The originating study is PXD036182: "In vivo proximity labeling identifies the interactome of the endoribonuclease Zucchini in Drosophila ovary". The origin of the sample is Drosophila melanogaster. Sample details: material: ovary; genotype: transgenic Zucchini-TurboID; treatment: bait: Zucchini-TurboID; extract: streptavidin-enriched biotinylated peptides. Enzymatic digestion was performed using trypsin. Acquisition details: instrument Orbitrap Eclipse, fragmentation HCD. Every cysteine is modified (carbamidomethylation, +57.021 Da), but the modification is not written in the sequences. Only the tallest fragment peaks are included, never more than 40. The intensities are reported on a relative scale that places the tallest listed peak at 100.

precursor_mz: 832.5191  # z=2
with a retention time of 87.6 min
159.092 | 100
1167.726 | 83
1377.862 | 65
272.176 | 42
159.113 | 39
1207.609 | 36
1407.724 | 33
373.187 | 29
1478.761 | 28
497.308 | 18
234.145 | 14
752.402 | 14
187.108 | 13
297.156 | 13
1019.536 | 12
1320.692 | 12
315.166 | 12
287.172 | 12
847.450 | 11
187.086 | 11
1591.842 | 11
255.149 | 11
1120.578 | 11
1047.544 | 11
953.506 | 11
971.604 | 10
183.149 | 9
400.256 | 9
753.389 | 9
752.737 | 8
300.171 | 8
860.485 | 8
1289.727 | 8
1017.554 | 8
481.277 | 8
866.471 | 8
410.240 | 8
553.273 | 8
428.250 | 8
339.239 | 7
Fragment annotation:
971.604 y9
1167.726 y11 +PV
1377.862 y13 +PI
287.172 b3 +SAK
497.308 b5 +PI
339.239 int(KPI)
Likeliest peptide: SAKPIPVMILGVLIGR (low)
Precursor neutral mass: 1663.024 Da